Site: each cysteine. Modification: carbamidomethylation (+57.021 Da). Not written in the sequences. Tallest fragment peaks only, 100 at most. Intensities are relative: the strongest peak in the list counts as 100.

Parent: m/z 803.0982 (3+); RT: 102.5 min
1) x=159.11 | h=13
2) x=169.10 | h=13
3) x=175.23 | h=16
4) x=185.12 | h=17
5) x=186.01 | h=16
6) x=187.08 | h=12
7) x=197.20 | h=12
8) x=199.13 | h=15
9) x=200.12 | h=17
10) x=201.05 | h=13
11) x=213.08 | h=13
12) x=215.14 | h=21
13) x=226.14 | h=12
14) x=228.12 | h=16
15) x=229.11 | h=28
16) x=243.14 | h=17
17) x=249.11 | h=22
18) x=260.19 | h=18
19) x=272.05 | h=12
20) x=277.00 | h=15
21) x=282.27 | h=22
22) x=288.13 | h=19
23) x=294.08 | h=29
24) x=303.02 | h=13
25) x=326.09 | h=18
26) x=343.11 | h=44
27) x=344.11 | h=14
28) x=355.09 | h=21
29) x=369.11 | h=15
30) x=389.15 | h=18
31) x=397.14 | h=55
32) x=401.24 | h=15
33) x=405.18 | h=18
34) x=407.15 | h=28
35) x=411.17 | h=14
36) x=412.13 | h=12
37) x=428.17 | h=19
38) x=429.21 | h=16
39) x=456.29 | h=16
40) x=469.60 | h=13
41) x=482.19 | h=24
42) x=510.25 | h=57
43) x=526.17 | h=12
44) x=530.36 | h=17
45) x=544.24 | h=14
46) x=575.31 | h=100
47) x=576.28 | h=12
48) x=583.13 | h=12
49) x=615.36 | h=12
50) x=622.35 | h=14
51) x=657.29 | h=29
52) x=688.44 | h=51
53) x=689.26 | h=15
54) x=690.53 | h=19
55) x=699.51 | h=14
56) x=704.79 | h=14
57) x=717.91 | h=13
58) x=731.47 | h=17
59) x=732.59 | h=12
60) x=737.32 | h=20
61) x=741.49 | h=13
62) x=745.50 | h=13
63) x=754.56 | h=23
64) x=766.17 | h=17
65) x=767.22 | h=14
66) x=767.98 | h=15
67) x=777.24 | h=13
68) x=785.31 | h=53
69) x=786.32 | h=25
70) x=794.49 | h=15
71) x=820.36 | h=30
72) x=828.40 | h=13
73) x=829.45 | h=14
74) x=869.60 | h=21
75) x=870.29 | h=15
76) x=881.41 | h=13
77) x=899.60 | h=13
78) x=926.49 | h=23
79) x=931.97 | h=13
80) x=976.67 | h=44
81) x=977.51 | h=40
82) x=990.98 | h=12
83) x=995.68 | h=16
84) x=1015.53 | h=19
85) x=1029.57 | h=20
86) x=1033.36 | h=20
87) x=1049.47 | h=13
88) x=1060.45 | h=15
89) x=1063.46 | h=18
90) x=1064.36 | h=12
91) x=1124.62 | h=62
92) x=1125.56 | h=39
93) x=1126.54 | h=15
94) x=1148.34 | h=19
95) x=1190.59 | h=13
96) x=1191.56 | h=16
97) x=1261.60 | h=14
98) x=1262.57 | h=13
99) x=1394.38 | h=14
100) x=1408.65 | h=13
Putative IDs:
1. LDNITLVMVFHPQYLESFLK (confidence 99%)
Modifications: none; Monoisotopic mass: 2406.2657 Da; Precursor mass error: +2.9 ppm; Explained intensity: 23%; Observed mass: 2406.273 Da; Order not shown by the fragments: L1-D2, T5-L6, V7-M8, P12-Q13, Y14-S17, L19-K20
Ion assignments:
b2: 229.11
y2-NH3: 243.14
y2: 260.19
b3-NH3: 326.09
b3: 343.11
y3: 407.15
b4: 456.29
y11^2: 704.79
y12^2: 754.56
y14^2: 869.60
y7-H2O: 881.41
y7: 899.60
y16^2: 976.67
y17^2: 1033.36
y9: 1124.62
y9 M+1: 1125.56
y10: 1261.60
y10 M+1: 1262.57
y11: 1408.65

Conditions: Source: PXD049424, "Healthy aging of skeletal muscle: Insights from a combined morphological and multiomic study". Organism(s): Homo sapiens. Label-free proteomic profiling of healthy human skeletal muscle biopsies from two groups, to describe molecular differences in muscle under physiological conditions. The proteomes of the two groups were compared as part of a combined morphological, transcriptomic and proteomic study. Sample conditions: material: skeletal muscle biopsy; clinical group: healthy (no neuromuscular disorder); extract: whole tissue protein lysate, tryptic digest. Digested with trypsin. The instrument was Orbitrap Fusion Lumos, and the fragmentation method was HCD. MS2 resolution: low (0.5 m/z tolerance).